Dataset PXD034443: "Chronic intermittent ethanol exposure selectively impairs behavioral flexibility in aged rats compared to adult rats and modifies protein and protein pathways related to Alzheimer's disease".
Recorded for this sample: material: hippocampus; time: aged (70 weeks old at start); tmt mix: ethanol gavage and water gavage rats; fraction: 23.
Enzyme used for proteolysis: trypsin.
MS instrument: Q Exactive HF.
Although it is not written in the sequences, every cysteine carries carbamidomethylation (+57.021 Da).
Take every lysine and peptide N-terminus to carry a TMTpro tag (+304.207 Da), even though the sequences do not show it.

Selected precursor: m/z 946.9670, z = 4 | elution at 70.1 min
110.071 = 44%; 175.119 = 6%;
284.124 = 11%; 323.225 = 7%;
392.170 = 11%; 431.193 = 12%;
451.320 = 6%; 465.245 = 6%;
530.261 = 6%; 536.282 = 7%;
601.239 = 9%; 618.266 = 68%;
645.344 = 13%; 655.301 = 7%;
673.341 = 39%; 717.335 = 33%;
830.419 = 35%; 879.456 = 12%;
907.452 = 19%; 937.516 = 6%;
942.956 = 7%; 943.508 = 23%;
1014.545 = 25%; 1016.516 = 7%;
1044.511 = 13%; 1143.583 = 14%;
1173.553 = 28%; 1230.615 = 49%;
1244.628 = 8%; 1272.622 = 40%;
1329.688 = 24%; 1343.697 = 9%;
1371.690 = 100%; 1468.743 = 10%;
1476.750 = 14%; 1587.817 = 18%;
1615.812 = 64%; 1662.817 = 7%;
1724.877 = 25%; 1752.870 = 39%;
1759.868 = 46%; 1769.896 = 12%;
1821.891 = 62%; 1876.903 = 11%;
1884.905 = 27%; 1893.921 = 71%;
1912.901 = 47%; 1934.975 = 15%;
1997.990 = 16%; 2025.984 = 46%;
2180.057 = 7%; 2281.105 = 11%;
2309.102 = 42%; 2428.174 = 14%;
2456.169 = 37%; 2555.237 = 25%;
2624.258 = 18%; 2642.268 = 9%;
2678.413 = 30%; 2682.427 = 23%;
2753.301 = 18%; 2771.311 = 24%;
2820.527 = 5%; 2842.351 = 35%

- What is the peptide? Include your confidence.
  #1 CAHPHHEVVPFHCLPGEFVSEALLVPEGCR, high, 99%

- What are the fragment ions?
  175.12 [y1]; 392.17 [y3]; 618.27 [y5]; 717.34 [y6]; 830.42 [y7]; 943.51 [y8]; 1014.55 [y9]; 1143.58 [y10]; 1230.62 [y11]; 1329.69 [y12]; 1476.75 [y13]; 1662.82 [y15]; 1759.87 [y16]; 465.25 [b1]; 536.28 [b2]; 673.34 [b3]; 907.45 [b5]; 1044.51 [b6]; 1173.55 [b7]; 1272.62 [b8]; 1371.69 [b9]; 1468.74 [b10]; 1615.81 [b11]; 1752.87 [b12]; 1912.90 [b13]; 2025.98 [b14]; 2180.06 [b16]; 2309.10 [b17]; 2456.17 [b18]; 2555.24 [b19]; 2642.27 [b20]; 2771.31 [b21]; 2842.35 [b22]; 601.24 [y5-NH3]; 2624.26 [b20-H2O]; 2753.30 [b21-H2O]; 645.34 [a3]; 879.46 [a5]; 1016.52 [a6]; 1244.63 [a8]; 1343.70 [a9]; 1587.82 [a11]; 1724.88 [a12]; 1884.91 [a13]; 1997.99 [a14]; 2281.11 [a17]; 2428.17 [a18]; 284.12 [internal-PGE]; 431.19 [internal-PGEF]; 530.26 [internal-PGEFV]; 655.30 [internal-PFHCL]; 110.07 [imm. H]

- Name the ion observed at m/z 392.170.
  Assignment for m/z 392.170: y3, i.e. the last 3 residues (GCR), charge 1+.

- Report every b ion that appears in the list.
  b1, b2, b3, b5, b6, b7, b8, b9, b10, b11, b12, b13, b14, b16, b17, b18, b19, b20, b21 and b22.

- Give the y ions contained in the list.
  y1, y3, y5, y6, y7, y8, y9, y10, y11, y12, y13, y15 and y16.